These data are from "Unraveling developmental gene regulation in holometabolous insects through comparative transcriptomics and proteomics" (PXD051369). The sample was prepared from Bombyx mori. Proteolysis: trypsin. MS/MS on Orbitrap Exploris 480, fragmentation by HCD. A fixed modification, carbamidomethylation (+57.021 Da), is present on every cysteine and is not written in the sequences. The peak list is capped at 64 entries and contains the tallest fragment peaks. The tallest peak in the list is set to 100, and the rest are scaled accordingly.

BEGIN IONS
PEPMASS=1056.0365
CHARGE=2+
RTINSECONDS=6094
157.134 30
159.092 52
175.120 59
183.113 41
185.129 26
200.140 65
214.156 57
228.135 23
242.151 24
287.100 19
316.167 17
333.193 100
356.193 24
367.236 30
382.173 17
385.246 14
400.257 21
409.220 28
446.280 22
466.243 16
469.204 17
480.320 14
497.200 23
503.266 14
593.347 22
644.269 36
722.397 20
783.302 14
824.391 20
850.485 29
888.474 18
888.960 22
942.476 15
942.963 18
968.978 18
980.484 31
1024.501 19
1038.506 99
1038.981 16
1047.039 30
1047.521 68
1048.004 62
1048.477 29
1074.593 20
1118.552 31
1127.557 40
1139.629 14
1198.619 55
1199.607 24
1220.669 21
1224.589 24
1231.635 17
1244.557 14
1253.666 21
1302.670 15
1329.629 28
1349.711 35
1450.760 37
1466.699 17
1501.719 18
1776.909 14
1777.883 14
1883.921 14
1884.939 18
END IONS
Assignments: 159.09 (immonium W), 200.14 (a2), 228.14 (b2), 287.10 (int(GDN)), 316.17 (y2-17), 333.19 (y2), 382.17 (b4-18), 446.28 (y3), 497.20 (b5-17), 593.35 (y4), 644.27 (b6-17), 722.40 (y5), 824.39 (b14-18^2), 850.49 (y6), 942.48 (y15^2), 1047.04 (parent-18^2), 1047.52 (parent-17^2), 1074.59 (y8-17), 1220.67 (y9), 1244.56 (b11-17), 1349.71 (y10), 1450.76 (y11), 1883.92 (y15), 1884.94 (y15 M+1)
Likeliest peptide: QVGDNFTEEQLKEFIWK (prob. 90%)
Calculated mass: 2110.0371 Da; Precursor error: +10.1 ppm; Intensity explained: 40%; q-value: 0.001; From protein: Citrate synthase (101737646, A0A8R1WJA5); Residues: 320-336; Taxon: Bombyx mori; Observed mass: 2110.058 Da